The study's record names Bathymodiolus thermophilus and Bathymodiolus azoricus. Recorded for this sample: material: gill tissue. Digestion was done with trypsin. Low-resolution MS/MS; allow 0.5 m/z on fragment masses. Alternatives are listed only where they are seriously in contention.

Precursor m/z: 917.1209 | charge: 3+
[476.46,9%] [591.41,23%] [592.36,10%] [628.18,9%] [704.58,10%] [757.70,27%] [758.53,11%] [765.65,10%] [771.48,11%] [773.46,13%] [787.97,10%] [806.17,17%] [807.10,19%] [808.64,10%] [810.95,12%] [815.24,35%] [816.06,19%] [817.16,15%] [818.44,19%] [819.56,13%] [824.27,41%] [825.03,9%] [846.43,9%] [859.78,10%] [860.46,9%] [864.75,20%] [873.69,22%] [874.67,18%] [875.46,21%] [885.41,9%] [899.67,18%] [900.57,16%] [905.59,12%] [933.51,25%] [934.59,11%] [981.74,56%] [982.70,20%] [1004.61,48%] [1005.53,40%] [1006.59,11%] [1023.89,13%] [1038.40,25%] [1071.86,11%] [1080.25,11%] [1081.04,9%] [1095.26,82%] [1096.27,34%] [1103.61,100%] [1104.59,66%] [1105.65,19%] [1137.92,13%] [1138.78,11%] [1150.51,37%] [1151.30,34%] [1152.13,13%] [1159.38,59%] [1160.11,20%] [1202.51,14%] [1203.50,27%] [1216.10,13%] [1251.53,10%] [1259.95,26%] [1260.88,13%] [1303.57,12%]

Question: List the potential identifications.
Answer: GDFIQNLNVDSDKTVVADNLDMIGR [0.99]

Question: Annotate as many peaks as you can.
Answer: y4 (476.46); y5 (591.41); y5 13C (592.36); y6 (704.58); b7-NH3 (771.48); y7 (818.44); y7 13C (819.56); b15 2+ (824.27); b16 2+ (873.69); y8 (933.51); y8 13C (934.59); y18 2+ (981.74); y9 (1004.61); b19 2+ (1023.89); y19 2+ (1038.40); b20 2+ (1080.25); y20 2+ (1095.26); y10 (1103.61); y10 13C (1104.59); b21 2+ (1137.92); y21 2+ (1159.38); y11 (1202.51); b11 or b22 2+ (1203.50); b23 2+ (1259.95); y12 (1303.57)

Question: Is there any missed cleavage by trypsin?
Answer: Yes; the enzyme missed 1, after K13.